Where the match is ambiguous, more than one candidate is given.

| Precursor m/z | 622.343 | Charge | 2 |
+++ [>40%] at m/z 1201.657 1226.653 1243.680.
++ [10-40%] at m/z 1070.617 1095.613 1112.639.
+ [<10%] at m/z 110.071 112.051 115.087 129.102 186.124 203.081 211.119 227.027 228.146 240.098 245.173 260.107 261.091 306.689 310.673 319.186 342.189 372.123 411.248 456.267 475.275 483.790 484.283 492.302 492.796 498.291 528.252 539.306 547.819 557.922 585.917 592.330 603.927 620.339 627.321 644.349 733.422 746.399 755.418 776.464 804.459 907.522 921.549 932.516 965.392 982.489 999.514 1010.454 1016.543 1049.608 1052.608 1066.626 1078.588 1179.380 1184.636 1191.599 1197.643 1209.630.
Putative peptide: ARNRRLAQQM
Probability: 0.90
Alternatives: n/a
Chemical formula: C49H90N22O14S
Explained intensity: 27%
Bond coverage: 5 of 9
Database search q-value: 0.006
Protein: Chromatin target of PRMT1 protein (CHTOP, Q9Y3Y2)
Location: 50-59
Species: Homo sapiens
Stretches of unproven order: A1-R2, R5-Q8
Explained peaks: 211.119 = b2-NH3, 228.146 = b2, 260.107 = y2-H2O, 261.091 = y2-NH3, 319.186 = b5-NH3^2+, 342.189 = b3, 411.248 = b7-NH3^2+, 475.275 = b8-NH3^2+, 483.790 = b8^2+, 498.291 = b4, 539.306 = b9-NH3^2+, 547.819 = b9^2+, 746.399 = y6, 999.514 = y8-NH3, 1016.543 = y8, 1243.680 = precursor

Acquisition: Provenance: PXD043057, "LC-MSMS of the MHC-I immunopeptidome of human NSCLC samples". The sample was obtained from Homo sapiens. The sample: material: lung tumor tissue; clinical group: non-small cell lung carcinoma; extract: MHC class I immunoprecipitation (W6/32), eluted peptides. No protease digestion was performed before the peptides were measured. The data come from orbitrap.